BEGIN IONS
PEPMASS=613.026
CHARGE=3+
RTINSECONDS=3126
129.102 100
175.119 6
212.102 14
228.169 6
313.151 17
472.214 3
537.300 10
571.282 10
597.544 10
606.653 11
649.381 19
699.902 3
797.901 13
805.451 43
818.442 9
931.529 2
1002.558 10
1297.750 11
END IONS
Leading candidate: VKPNTPVVAIDTNGKKR, probability 90%
Modifications: none
Matched intensity: 46%
Bonds covered: 7 of 16
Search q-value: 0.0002
Protein match: Large ribosomal subunit assembly factor BipA (typA, Q88CY5)
Location: 231-247
Observed mass: 1836.056 Da
Annotated peaks:
* 175.119 = y_1
* 228.169 = b_2
* 313.151 = int(PNT)
* 537.300 = y_15³⁺
* 649.381 = y_12²⁺
* 699.902 = y_13²⁺
* 805.451 = y_15²⁺
* 818.442 = y_7
* 931.529 = y_8
* 1002.558 = y_9
* 1297.750 = y_12

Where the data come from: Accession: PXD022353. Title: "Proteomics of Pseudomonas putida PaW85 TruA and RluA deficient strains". Origin (species): Pseudomonas putida KT2440. Conditions of this sample: strain: PaW85 (KT2440 isogenic); material: whole cells; genotype: wild type; medium: M9 glucose + casamino acids; time: mid-log phase. The enzyme used for digestion was trypsin. Recorded on LTQ Orbitrap XL.